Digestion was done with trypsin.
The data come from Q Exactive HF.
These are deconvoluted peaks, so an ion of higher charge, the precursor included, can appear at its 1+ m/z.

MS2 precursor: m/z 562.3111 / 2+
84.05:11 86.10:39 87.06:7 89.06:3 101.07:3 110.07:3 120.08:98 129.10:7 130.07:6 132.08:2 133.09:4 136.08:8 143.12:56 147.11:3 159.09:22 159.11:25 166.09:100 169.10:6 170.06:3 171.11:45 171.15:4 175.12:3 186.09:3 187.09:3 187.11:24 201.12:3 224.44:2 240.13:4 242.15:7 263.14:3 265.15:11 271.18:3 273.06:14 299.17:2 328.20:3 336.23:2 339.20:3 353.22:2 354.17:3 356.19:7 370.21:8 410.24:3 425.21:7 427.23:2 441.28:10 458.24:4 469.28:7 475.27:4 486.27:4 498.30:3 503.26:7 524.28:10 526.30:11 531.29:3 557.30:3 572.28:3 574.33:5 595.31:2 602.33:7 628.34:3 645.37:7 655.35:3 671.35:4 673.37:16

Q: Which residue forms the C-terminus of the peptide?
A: It is phenylalanine (F).

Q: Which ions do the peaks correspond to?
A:
m/z 166.09: y1+
m/z 265.15: y2+
m/z 171.11: b2+
m/z 242.15: b3+
m/z 299.17: b4+
m/z 356.19: b5+
m/z 469.28: b6+
m/z 526.30: b7+
m/z 673.37: b8+
m/z 143.12: a2+
m/z 271.18: a4+
m/z 328.20: a5+
m/z 498.30: a7+
m/z 645.37: a8+
m/z 159.11: int VS-CO
m/z 169.10: int VS-H2O
m/z 186.09: int AGG
m/z 187.11: int VS
m/z 86.10: Imm-L/I
m/z 120.08: Imm-F

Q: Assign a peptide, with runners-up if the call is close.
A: AVAGGLGFVSVF
Certainty: 0.99

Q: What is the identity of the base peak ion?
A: mz=166.09; ion=y1+; description=the last residue (F), charge 1+

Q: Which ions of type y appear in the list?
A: y1 and y2.

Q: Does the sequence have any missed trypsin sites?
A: Missed cleavages: none.

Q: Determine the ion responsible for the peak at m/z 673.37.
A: The peak at m/z 673.37 is assigned to b8+, which represents the first 8 residues (AVAGGLGF), charge 1+.